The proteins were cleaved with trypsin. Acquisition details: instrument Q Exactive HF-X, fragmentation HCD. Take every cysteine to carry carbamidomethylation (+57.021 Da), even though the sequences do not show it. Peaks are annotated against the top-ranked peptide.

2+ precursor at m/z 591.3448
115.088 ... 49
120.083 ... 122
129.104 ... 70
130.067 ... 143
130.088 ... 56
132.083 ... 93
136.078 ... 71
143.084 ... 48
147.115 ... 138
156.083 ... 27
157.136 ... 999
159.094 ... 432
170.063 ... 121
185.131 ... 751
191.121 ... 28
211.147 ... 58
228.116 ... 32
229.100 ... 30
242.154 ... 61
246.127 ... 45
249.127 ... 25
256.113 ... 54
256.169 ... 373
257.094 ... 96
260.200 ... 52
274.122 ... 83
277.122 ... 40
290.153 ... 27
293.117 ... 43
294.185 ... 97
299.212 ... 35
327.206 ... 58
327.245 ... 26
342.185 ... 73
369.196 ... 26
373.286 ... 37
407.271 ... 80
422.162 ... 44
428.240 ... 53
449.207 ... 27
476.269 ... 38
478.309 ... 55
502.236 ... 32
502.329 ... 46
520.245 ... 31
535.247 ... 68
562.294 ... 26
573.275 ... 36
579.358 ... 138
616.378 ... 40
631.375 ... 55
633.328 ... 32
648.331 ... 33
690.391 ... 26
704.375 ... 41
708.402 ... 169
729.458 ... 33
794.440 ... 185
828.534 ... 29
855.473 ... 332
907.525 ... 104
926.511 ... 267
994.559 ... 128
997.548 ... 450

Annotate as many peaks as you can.
147.115 y1
294.185 y2
407.271 y3
478.309 y4
579.358 y5
708.402 y6
855.473 y7
428.240 y7^2
926.511 y8
997.548 y9
185.131 b2
256.169 b3
327.206 b4
704.375 b7
129.104 y1-18
130.088 y1-17
690.391 y6-18
157.136 a2
299.212 a4
115.088 int(AA-28)
143.084 int(AA)
249.127 int(FE-28)
277.122 int(FE)
290.153 int(AAF)
449.207 int(AFET)
120.083 imm(F)

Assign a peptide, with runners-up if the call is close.
ALAAFETALFK (highly likely)
Likely co-fragmented peptide: WSIYEELIK, charge 2, m/z 590.82; its peaks: y2 260.200, b2 274.122, y3 373.286, y4 502.329, y5 631.375, y6 794.440, y7 907.525, y8 994.559